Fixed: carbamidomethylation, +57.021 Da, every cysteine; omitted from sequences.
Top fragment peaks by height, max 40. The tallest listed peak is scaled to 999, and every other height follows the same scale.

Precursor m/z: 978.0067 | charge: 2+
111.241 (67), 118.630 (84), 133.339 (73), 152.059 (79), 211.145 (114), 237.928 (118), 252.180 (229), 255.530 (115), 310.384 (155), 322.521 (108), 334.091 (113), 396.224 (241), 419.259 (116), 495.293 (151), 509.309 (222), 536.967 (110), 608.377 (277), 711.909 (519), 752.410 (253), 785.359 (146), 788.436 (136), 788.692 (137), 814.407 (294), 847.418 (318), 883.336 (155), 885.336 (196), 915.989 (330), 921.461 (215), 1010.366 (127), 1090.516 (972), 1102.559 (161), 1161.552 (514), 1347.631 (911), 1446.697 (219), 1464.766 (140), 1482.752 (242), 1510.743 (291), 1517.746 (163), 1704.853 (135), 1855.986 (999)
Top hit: IPVQAVWAGWGHASENPK[Label:13C(6)15N(2)]
Match probability: 99%
PTMs: a heavy SILAC label on K18
Elemental formula: C84[13C]6H131N23[15N]2O24
Calculated monoisotopic mass: 1953.9941 Da
Mass error: +2.4 ppm
Matched intensity: 46%
Bonds covered: 9 of 17
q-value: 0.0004
Residues whose order the peaks leave open: V3-Q4, G9-W10, G11-N16, P17-K18
Interpreted peaks: 211.145 b2, 252.180 y2, 396.224 int(PVQA), 495.293 int(PVQAV), 509.309 b5, 608.377 b6, 847.418 y8, 921.461 y17(2+), 1090.516 y10, 1161.552 y11, 1347.631 y12, 1446.697 y13, 1517.746 y14

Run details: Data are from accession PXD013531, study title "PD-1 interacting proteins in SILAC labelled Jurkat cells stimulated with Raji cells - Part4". This sample is of Homo sapiens origin. Conditions of this sample: strain: Jurkat T cells with heavy-labelled Raji B cells; material: PD-1-OST affinity-purified complexes from cell lysate; extract: Strep-Tactin affinity purification. Proteins were subjected to digestion with trypsin. MS used: Orbitrap Fusion Lumos. Note that fragments of known charge are reported as if singly charged.